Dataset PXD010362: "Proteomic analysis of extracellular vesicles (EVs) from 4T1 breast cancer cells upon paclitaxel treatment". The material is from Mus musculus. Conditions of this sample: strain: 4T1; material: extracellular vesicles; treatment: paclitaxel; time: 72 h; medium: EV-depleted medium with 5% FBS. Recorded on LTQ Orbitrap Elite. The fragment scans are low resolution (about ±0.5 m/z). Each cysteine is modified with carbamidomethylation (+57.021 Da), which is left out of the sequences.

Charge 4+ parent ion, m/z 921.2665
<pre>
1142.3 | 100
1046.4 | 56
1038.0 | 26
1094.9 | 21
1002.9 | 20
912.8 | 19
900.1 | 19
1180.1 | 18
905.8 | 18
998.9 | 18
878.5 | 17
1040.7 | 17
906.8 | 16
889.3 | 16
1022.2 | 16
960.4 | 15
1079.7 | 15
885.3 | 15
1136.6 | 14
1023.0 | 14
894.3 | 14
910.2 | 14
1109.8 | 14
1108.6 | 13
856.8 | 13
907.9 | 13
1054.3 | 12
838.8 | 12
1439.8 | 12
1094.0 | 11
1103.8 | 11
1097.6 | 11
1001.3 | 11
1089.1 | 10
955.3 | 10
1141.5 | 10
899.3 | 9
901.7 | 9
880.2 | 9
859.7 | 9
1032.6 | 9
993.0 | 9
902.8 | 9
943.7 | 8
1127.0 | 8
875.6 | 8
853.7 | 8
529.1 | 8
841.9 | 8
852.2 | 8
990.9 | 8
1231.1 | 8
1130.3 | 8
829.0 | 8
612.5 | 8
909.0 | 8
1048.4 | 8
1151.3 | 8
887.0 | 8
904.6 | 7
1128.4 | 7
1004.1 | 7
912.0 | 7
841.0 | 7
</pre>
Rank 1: no confident match
Observed mass: 3681.037 Da